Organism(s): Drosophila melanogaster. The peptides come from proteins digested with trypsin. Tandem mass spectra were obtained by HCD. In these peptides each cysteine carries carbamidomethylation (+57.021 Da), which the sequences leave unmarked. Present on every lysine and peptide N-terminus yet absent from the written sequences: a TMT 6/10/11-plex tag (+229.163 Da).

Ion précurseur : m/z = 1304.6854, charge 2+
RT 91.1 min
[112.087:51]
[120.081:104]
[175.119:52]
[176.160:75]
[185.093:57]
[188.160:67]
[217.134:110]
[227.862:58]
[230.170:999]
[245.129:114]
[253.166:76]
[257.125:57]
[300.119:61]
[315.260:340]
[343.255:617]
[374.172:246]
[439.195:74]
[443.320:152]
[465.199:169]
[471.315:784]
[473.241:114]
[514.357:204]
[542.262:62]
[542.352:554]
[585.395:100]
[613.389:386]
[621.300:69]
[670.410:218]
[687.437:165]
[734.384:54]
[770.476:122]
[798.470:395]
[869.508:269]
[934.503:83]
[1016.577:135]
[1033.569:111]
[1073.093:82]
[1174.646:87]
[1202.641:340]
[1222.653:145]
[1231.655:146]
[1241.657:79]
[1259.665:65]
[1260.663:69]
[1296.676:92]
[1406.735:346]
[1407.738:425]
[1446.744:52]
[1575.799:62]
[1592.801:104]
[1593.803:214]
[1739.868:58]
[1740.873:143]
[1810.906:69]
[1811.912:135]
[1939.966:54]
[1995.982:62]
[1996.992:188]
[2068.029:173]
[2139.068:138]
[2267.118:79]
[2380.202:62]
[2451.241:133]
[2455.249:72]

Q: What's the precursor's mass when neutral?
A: The expression (m/z − 1.00728) × 2 evaluates to 2607.356 Da.

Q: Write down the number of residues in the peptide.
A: Length: 22 residues.

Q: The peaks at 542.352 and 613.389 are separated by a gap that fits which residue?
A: Observed difference: 71.037. Matching residue: alanine (A). Residue mass: 71.037.

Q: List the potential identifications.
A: LQAAGQAFGEPFEVSILRPSDF
Estimated probability: 0.99
Also possible: none

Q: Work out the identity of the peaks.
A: {"y4": 465.199, "y5": 621.300, "y6": 734.384, "y8": 934.503, "y9": 1033.569, "y12": 1406.735, "y14": 1592.801, "y15": 1739.868, "y16": 1810.906, "y18": 1995.982, "b1": 343.255, "b2": 471.315, "b3": 542.352, "b4": 613.389, "b5": 670.410, "b6": 798.470, "b7": 869.508, "b8": 1016.577, "b10": 1202.641, "b13": 1575.799, "a1": 315.260, "a2": 443.320, "a3": 514.357, "a4": 585.395, "a6": 770.476, "a10": 1174.646, "internal PS": 185.093, "internal PF-28": 217.134, "internal PF": 245.129, "internal AGQ": 257.125, "internal PSD": 300.119, "internal EPF": 374.172, "internal PFEV": 473.241, "immonium R-17": 112.087, "immonium F": 120.081, "cleaved tag": 230.170, "y12 iso1": 1407.738, "y16 iso1": 1811.912}